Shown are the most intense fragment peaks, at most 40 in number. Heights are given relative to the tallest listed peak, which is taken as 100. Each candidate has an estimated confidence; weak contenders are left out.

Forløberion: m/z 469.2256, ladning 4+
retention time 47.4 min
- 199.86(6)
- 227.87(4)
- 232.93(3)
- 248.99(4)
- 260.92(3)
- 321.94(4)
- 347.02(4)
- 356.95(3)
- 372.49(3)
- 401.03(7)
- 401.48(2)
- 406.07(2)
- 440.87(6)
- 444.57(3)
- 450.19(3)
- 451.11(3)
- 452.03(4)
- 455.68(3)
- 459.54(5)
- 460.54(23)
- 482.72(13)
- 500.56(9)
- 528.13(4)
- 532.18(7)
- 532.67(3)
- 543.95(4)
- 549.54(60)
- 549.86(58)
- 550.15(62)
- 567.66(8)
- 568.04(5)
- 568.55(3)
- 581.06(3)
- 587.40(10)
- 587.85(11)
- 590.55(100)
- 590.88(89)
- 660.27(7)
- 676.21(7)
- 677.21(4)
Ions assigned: 482.72: y8²⁺; 500.56: y13³⁺; 549.54: y14³⁺ +M[Oxidation]; 587.40: y15³⁺ +L
What it could be:
1. NLM[Oxidation]DHIAVYGPDNDKR: 98%
Mods: oxidation on M3 | Molecular formula: C79H124N24O27S | Precursor mass error: -3.0 ppm | Share of listed intensity explained: 16% | Bond coverage: 4 of 15 | Observed mass: 1872.873 Da

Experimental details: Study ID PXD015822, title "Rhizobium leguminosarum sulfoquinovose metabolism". Taxon: Rhizobium cf. leguminosarum. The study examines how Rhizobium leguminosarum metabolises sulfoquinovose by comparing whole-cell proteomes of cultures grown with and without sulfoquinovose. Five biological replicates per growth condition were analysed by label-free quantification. The protease used was trypsin. Tandem mass spectra were obtained on LTQ Orbitrap Elite by means of CID fragmentation. Fragment masses are of low resolution, good to about 0.5 m/z.